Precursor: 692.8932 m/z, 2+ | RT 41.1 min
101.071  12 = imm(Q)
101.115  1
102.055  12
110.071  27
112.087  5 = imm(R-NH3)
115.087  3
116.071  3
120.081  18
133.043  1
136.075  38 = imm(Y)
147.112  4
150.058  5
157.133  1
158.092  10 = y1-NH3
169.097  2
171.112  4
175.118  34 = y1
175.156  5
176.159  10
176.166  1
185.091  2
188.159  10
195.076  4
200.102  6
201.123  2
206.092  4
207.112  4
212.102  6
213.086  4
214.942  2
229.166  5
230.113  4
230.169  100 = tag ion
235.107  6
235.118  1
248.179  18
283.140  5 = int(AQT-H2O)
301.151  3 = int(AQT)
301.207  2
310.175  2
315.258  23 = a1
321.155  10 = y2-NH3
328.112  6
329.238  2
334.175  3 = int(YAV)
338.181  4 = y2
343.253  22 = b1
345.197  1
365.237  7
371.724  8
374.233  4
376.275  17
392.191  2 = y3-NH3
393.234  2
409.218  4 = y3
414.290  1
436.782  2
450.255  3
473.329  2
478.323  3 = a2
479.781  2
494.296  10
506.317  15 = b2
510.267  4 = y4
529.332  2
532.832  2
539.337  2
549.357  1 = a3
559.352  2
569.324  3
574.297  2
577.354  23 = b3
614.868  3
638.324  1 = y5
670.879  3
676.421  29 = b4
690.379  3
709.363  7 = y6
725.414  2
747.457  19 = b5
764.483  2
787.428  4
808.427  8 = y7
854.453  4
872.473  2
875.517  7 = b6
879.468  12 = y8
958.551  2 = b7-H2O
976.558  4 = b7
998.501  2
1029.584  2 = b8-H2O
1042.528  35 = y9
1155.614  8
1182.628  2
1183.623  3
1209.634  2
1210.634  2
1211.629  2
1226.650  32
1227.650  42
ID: (+229.16)-IYAVAQTAYR
Match confidence: 99%
Next best: none
Calculated monoisotopic mass: 1383.7713 Da; Precursor mass error: +0.4 ppm; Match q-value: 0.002; Neutral mass: 1383.772 Da; Termini: one end was not made by the enzyme; Order not shown by the fragments: none

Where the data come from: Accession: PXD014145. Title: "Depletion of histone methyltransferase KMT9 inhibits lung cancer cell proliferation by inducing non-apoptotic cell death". Material from Homo sapiens was analysed. Experimental condition: strain: A549; material: cells; time: 3 days after transfection; medium: DMEM with 10% fetal calf serum; mixed conditions: siControl and siKMT9alpha knock-down, 4 replicates each. The proteins had been digested by trypsin. Mass spectrometer: Q Exactive. Fragmentation method: HCD.